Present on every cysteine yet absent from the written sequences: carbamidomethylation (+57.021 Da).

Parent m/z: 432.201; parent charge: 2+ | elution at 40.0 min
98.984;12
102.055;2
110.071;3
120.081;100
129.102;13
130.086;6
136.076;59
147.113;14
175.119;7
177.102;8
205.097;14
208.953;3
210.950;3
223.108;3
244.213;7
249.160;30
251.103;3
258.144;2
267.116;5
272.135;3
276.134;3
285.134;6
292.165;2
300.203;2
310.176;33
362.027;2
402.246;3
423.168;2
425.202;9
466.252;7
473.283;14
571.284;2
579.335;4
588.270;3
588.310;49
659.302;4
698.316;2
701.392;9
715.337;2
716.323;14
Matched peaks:
147.11  y(1) +K
310.18  y(2) +Y
425.20  y(3) +N[Deamidated]
588.27  y(4) +Y
659.30  y(5) +A
716.32  y(6) +G
205.10  b(2) +FG
276.13  b(3) +A
129.10  y(1)-H2O
130.09  y(1)-NH3
292.17  y(2)-H2O
177.10  a(2)
120.08  F immonium
136.08  Y immonium
Peptide: FGAYN[Deamidated]YK (confidence 99%)
Modifications: deamidation on N5 | Elemental formula: C42H54N8O12 | Monoisotopic mass: 862.3861 Da | Matched intensity: 60% | Cleavages seen: 6 of 6 | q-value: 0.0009

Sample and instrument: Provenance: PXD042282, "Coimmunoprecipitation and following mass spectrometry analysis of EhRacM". Taxonomy: Entamoeba histolytica HM-1:IMSS. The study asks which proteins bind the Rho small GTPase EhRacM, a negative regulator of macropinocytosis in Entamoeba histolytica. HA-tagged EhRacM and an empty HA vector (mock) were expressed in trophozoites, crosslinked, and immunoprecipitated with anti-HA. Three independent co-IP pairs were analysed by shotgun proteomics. Recorded for this sample: strain: HM-1:IMSS; material: trophozoites; genotype: empty vector (pEhEx-HA mock); treatment: DSP crosslinking; medium: BIS medium; extract: anti-HA co-immunoprecipitation eluate. Protease: trypsin. The peptides were measured on Orbitrap Fusion Lumos.